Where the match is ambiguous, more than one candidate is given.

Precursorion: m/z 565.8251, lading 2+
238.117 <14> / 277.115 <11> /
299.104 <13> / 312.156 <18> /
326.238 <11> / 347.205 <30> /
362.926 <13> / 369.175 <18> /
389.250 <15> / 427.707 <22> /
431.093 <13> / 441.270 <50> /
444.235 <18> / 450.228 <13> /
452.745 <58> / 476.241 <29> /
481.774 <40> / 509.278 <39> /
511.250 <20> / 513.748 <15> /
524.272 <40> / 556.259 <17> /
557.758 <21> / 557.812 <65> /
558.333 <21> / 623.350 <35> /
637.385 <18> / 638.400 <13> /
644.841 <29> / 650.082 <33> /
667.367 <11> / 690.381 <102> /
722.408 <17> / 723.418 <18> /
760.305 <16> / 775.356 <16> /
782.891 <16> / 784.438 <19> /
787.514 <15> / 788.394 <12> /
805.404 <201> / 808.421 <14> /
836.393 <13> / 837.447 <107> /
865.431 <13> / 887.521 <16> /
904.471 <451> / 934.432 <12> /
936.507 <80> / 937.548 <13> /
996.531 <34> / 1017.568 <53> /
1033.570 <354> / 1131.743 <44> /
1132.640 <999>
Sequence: LLVDK[hydroxyisobutyryl]ETAR
Reliability: 0.90
Calculated monoisotopic mass: 1129.6343 Da
Cleavages seen: 6 of 8
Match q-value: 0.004
Species: Mus musculus
Neutral mass: 1129.636 Da
Specificity: one end was not made by the enzyme
Peak identities:
b3	326.24
y3	347.21
b4	441.27
y7-NH3++	444.24
y7++	452.75
y4	476.24
y8++	509.28
b5-H2O	637.39
y5	690.38
b6	784.44
y6-NH3	788.39
y6	805.40
y7	904.47
y8	1017.57

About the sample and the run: The sample derives from Mus musculus. Recorded for this sample: material: kidney. Digest: trypsin. The spectra were recorded on timsTOF Pro. Fragment m/z values are singly charged equivalents where a charge could be assigned, and as recorded otherwise.